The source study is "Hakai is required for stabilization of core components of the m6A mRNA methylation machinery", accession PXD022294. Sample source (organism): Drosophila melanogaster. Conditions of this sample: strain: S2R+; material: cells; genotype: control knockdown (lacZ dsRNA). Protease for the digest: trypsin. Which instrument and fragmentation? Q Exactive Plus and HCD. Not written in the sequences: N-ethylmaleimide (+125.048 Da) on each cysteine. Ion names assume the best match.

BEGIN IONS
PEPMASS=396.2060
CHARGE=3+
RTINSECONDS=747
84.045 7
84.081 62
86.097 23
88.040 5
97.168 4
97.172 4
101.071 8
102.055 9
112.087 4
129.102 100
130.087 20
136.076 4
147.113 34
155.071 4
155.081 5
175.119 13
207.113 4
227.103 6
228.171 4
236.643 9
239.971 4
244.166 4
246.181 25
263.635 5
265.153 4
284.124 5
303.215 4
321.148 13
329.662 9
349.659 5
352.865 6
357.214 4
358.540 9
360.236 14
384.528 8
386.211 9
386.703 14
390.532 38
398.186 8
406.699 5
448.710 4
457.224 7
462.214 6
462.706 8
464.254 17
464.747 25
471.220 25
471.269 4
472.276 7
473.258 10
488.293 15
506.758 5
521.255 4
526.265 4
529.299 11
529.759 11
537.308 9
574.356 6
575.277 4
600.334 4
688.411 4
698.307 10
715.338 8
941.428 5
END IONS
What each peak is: y(1) +K at 147.113, y(2) +V at 246.181, y(4) +PE at 472.276, y(4)^2+ at 236.643, y(5) +G at 529.299, y(5)^2+ at 265.153, y(9)^2+ at 529.759, b(5)^2+ at 329.662, b(6) +G at 715.338, b(7)^2+ +P at 406.699, b(8) +E at 941.428, b(8)^2+ at 471.220, y(1)-H2O at 129.102, y(1)-NH3 at 130.087, y(2)-H2O at 228.171, y(3)-H2O at 357.214, b(4)-NH3 at 526.265, b(4)-NH3^2+ at 263.635, b(5)-NH3^2+ at 321.148, b(6)-NH3 at 698.307, b(6)-NH3^2+ at 349.659, b(7)-NH3^2+ at 398.186, b(8)-H2O^2+ at 462.214, b(8)-NH3^2+ at 462.706, precursor-NH3^3+ at 390.532, internal-GPE at 284.124, imm(E-H2O) at 84.045, imm(K-NH3) at 84.081, imm(D) at 88.040, imm(E) at 102.055, imm(R-NH3) at 112.087
ID: KREEDGPEVK 99%
Theoretical neutral mass: 1185.5990 Da; Species: Drosophila melanogaster; Precursor neutral mass: 1185.596 Da